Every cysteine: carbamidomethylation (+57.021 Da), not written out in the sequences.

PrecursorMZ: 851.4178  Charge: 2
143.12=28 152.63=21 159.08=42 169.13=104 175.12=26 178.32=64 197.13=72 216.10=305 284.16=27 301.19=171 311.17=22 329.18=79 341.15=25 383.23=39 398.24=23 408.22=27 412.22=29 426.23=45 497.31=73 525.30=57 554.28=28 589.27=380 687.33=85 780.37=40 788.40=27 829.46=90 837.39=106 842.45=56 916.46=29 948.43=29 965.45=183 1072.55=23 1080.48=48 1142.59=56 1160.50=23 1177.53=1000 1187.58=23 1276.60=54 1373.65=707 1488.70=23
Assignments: b2+ = 159.08, int. PV-CO = 169.13, y1+ = 175.12, int. PV = 197.13, b3+ = 216.10, a4+ = 301.19, b4-H2O+ = 311.17, b4+ = 329.18, int. PDQ = 341.15, a5+ = 398.24, b5-H2O+ = 408.22, b5+ = 426.23, a6+ = 497.31, b6+ = 525.30, y4+ = 554.28, y10++ = 589.27, y12++ = 687.33, y6+ = 780.37, y7+ = 837.39, y8-NH3+ = 948.43, y8+ = 965.45, y9+ = 1080.48, y10-NH3+ = 1160.50, y10+ = 1177.53, y11+ = 1276.60, y12+ = 1373.65
Best candidate: SAGLPVPDQGPEFMTR
Est. probability: 99%
Close rivals: -
Formula: C74H116N20O24S | Calculated monoisotopic mass: 1700.8192 Da | Error: +1.1 ppm | Explained intensity: 88% | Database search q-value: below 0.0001 | Residues the ladder does not order: S1-A2, P11-E12, F13-T15

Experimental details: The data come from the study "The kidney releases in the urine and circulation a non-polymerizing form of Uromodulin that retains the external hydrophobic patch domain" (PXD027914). Experimental condition: organism: Homo sapiens; method: Orbitrap Fusion Lumos, trypsin digest, EThcD. enzyme=trypsin. Fragmentation by HCD.